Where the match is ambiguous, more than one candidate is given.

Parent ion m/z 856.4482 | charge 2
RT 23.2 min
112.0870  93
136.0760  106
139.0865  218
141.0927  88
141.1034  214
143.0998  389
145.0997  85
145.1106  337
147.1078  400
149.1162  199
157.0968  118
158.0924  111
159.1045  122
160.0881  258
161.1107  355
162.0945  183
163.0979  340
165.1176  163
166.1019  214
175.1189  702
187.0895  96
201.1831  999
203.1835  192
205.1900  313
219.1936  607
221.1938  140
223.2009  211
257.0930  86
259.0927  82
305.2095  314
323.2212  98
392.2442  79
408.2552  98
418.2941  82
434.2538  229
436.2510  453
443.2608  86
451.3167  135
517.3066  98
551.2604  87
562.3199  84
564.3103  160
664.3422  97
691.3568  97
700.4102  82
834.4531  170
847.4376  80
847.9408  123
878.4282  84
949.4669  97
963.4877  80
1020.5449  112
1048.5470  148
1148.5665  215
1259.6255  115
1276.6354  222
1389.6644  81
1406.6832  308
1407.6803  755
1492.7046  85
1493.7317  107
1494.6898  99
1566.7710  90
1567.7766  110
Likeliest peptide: (itraq8)-MQGQEAVLAMSSR (0.90)
Mods: an iTRAQ 8-plex tag on the N-terminus | Theoretical neutral mass: 1710.8700 Da | Matched intensity: 27% | Bond coverage: 8 of 12 | Protein: Splicing factor 3b, subunit 3 (A0A3Q1H4T9) | Protein's organism: Acanthochromis polyacanthus | Precursor neutral mass: 1710.882 Da | Residues the ladder does not order: G3-Q4, A9-S12
Fragment matches: 112.0870 [Imm-R-NH3], 158.0924 [y1-NH3], 175.1189 [y1], 305.2095 [tag ion], 408.2552 [a1], 436.2510 [b1], 551.2604 [y5], 564.3103 [b2], 664.3422 [y6], 834.4531 [y8], 847.4376 [precursor-H2O(2+)], 847.9408 [precursor-NH3(2+)], 878.4282 [b5], 949.4669 [b6], 963.4877 [y9], 1020.5449 [a7], 1048.5470 [b7], 1148.5665 [y11], 1276.6354 [y12]

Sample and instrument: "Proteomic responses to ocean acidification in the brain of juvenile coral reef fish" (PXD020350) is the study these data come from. The sample analysed here came from Acanthochromis polyacanthus. Recorded for this sample: material: whole brain; time: juvenile, 5 weeks old; extract: protein, tryptic peptides, SCX fractionated; mixed channels: control and elevated CO2 (short-term, long-term, inter-generational) for sensitive and tolerant parental phenotypes. The digesting enzyme was trypsin. The peptides were measured on Q Exactive HF.